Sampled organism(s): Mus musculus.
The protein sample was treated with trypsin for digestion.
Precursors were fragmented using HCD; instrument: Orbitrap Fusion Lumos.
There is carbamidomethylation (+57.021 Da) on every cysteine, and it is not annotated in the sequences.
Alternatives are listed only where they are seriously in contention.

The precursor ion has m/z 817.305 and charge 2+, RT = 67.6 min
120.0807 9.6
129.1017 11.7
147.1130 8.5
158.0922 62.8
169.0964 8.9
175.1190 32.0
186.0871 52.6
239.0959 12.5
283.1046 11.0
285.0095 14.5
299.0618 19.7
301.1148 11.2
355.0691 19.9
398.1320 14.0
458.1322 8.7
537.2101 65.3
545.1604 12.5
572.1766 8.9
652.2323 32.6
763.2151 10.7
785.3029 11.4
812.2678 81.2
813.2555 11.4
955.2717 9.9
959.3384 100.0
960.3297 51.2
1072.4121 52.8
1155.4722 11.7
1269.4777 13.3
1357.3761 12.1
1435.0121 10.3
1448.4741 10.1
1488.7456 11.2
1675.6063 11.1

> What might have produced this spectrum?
{"NADNM[Oxidation]LFCDSCDR": "very strong, 99%"}

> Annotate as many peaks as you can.
y(7) (959.34); y(6) (812.27); y(4) (537.21); a(2) (158.09); y(8) (1072.41); b(2) (186.09); y(5) (652.23); y(1) (175.12); b(4)-NH3 (398.13); b(5)-NH3 (545.16); p-CH4SO++ (785.30); b(3) (301.11); b(3)-H2O (283.10); Imm-F (120.08)